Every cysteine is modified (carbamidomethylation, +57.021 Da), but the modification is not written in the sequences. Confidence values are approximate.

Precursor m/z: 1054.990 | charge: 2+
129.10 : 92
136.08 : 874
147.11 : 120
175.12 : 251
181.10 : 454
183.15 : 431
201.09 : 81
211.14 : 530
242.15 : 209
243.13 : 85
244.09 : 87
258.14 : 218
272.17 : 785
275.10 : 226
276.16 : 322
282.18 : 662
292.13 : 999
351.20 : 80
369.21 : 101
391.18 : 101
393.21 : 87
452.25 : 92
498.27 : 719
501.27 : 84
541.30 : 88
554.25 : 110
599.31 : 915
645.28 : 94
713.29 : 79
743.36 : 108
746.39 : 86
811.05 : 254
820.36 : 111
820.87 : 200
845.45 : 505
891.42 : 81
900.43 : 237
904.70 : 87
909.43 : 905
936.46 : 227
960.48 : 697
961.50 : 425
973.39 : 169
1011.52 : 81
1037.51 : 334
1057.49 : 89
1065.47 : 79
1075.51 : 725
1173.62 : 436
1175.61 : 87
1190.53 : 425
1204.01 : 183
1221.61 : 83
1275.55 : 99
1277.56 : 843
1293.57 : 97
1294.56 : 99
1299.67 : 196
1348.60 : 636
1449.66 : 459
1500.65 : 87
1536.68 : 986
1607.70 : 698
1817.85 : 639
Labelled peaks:
mz,ion
292.13,b2
1536.68,y14
599.31,y5
909.43,y17^2
136.08,imm(Y)
1277.56,y11
272.17,y2
1075.51,y9
498.27,y4
1607.70,y15
960.48,y8
282.18,int(PLA)
1817.85,y17
1348.60,y12
211.14,int(PL)
845.45,y7
1449.66,y13
183.15,int(PL-CO)
1190.53,y10
175.12,y1
900.43,y17-H2O^2
275.10,b2-NH3
369.21,int(PLAS)
1057.49,y9-H2O
Call: YQPLASTASDN(deam)DFVTPEPR
Certainty: firm
Competing matches: none found
Calculated mass: 2107.9698 Da; Source protein: Condensin complex subunit 1 (NCAPD2, Q15021); Organism: Homo sapiens; Order not fixed by the main ion series: Y1-Q2, P3-L4, F13-V14, P16-E17

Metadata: The sample under study is from Homo sapiens. Protease for the digest: trypsin. The method of fragmentation was HCD.